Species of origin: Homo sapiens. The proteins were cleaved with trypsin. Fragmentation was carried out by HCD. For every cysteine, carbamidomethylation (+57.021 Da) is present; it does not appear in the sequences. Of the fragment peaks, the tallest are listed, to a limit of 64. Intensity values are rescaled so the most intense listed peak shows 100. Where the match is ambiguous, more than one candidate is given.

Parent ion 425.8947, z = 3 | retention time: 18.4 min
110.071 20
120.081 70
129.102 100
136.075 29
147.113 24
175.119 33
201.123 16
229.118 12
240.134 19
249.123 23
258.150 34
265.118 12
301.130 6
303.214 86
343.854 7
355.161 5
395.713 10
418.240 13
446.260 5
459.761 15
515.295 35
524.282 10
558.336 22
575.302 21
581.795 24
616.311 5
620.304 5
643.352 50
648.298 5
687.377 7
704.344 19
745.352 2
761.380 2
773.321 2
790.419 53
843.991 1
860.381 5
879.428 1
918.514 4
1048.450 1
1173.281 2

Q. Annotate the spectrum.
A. 120.081 [Imm-F] | 175.119 [y1] | 201.123 [a2] | 229.118 [b2] | 258.150 [y4^2+] | 303.214 [y2] | 395.713 [y7^2+] | 418.240 [y3] | 459.761 [y8^2+] | 515.295 [y4] | 524.282 [y9^2+] | 581.795 [y10^2+] | 643.352 [y6] | 761.380 [b7] | 790.419 [y7] | 918.514 [y8]

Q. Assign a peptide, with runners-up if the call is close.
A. LDEKFGAPDKR (prob. 99%)

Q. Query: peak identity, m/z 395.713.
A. m/z 395.713 represents y7^2+, namely the last 7 residues (FGAPDKR), charge 2+.

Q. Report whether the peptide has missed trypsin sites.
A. 2; cleavage was missed after K4 and K10.

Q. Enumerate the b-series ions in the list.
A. b2 and b7.